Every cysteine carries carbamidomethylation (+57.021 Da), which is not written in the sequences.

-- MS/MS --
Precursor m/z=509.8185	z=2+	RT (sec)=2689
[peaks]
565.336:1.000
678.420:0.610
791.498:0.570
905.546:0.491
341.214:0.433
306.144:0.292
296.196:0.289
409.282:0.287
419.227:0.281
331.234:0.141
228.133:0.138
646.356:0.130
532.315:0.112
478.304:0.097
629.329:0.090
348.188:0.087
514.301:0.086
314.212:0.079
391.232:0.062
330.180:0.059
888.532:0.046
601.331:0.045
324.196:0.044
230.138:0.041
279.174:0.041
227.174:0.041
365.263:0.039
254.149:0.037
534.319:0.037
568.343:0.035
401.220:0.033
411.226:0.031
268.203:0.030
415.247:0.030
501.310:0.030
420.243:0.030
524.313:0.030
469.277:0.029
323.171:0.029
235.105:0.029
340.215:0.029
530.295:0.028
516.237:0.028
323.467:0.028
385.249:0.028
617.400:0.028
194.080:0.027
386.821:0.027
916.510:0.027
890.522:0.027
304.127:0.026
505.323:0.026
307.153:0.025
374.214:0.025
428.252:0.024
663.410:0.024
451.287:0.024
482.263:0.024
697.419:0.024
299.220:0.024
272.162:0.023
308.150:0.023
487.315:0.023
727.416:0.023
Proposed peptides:
  LNLLSFAIK	0.50
  LNLISFAIK	0.50
Measured neutral mass: 1017.622 Da
Fragment annotation for the leading candidate:
331.234  y3
478.304  y4
565.336  y5
678.420  y6
791.498  y7
905.546  y8
228.133  b2
341.214  b3
314.212  y3-NH3
888.532  y8-NH3
324.196  b3-NH3
524.313  b5-NH3
501.310  precursor-NH3^2
227.174  int LL
306.144  int SFA
419.227  int LSFA
428.252  int NLLS

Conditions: The analysed material came from Caulobacter vibrioides NA1000. The sample: strain: NA1000; material: whole cells. Digestion: trypsin. Which instrument? timsTOF Pro.